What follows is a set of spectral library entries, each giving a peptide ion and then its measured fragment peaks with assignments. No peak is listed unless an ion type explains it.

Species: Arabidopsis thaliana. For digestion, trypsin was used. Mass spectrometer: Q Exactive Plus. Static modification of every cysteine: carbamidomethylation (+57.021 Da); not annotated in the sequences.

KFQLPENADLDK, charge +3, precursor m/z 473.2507
* 120.080 (23) (immonium F)
* 129.103 (43) (y1-H2O)
* 130.086 (18) (y1-NH3)
* 147.112 (39) (y1)
* 186.088 (16) (internal NA)
* 199.108 (17) (internal PE-CO)
* 227.102 (38) (internal PE)
* 242.150 (24) (internal QL)
* 262.138 (45) (y2)
* 276.133 (21) (internal FQ)
* 276.168 (11) (b2)
* 341.143 (15) (internal PEN)
* 375.220 (35) (y3)
* 386.218 (19) (b3-H2O)
* 387.204 (12) (b3-NH3)
* 404.226 (45) (b3)
* 451.217 (12) (y8++)
* 489.314 (15) (a4)
* 490.250 (37) (y4)
* 500.284 (20) (b4-NH3)
* 517.308 (100) (b4)
* 561.289 (29) (y5)
* 658.307 (12) (y6-NH3)
* 675.323 (48) (y6)
* 743.392 (20) (b6)
* 786.358 (11) (y7-H2O)
* 787.360 (13) (y7-NH3)
* 804.378 (19) (y7)
* 884.397 (10) (y8-NH3)
* 901.427 (10) (y8)
Conf.: very high